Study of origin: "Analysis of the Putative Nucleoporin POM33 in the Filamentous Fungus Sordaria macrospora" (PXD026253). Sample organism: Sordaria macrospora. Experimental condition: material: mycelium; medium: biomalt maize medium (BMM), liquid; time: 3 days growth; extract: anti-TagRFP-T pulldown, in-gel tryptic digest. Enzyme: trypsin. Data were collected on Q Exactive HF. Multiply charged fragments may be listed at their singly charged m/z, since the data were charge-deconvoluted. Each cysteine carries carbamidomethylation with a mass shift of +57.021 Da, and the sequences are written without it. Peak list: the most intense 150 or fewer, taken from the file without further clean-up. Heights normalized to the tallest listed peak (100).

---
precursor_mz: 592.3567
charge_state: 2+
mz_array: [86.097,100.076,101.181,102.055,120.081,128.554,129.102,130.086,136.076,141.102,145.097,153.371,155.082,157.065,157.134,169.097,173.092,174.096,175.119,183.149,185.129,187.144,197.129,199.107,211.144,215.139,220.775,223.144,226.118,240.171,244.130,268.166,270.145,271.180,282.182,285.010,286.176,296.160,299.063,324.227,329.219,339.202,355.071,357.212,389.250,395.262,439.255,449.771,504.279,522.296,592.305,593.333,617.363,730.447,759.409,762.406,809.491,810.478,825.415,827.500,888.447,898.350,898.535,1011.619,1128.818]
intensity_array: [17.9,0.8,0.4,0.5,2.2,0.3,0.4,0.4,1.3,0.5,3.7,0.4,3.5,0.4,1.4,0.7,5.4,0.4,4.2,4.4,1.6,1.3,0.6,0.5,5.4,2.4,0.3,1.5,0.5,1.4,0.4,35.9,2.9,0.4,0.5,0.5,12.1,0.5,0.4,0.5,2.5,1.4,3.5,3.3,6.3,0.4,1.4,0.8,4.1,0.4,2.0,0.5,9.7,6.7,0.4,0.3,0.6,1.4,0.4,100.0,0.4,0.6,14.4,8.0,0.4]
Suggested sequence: ATLAPLIDTIR (firm)
Mods: none
Chemical formula: C53H94N14O16
Monoisotopic mass: 1182.6972 Da
Backbone bonds with an ion: 8 of 10
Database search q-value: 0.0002
Protein: Elongation factor 3 (SMACR_03040, A0A8S8ZNZ7)
Position in protein: 134-144
Protein's organism: Sordaria macrospora
Order taken from the database: A1-T2, T9-I10
Fragment assignments: 86.10 (immonium L/I), 141.10 (AP-28 internal), 145.10 (a2), 155.08 (b2-18), 157.13 (LA-28 internal), 169.10 (AP internal), 173.09 (b2), 174.10 (b2 iso1), 175.12 (y1), 183.15 (PL-28 internal), 185.13 (LA internal), 187.14 (TL-28 internal), 197.13 (TL-18 internal), 211.14 (PL internal), 215.14 (TL internal), 268.17 (b3-18), 271.18 (y2-17), 282.18 (LAP internal), 286.18 (b3), 324.23 (PLI internal), 329.22 (a4), 339.20 (b4-18), 357.21 (b4), 389.25 (y3), 439.26 (PLID internal), 449.77 (y8^2), 504.28 (y4), 617.36 (y5), 730.45 (y6), 809.49 (y7-18), 810.48 (y7-17), 827.50 (y7), 898.54 (y8), 1011.62 (y9)